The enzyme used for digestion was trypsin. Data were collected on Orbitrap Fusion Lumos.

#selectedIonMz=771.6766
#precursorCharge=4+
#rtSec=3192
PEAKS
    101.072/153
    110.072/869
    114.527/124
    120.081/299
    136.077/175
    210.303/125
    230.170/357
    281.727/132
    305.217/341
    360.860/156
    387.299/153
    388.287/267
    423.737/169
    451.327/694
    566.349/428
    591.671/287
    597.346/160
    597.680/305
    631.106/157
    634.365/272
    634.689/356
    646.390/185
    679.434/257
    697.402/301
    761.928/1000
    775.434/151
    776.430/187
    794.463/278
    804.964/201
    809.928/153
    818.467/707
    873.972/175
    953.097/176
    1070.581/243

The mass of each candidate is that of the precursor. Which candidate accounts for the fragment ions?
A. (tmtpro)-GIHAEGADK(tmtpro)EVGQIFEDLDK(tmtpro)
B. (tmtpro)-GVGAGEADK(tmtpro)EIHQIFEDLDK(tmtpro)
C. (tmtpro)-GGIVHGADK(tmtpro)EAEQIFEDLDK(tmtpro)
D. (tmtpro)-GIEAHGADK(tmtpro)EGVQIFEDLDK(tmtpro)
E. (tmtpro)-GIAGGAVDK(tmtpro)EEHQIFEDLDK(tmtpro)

B, namely (tmtpro)-GVGAGEADK(tmtpro)EIHQIFEDLDK(tmtpro).

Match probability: 99%
Ions assigned:
101.072,imm Q
110.072,imm H
120.081,imm F
305.217,tag ion
451.327,y1
566.349,y2
591.671,b12³⁺
634.365,b13³⁺
646.390,b5
679.434,y3
697.402,b9²⁺
761.928,b10²⁺
775.434,b6
794.463,y4
818.467,b11²⁺
1070.581,y6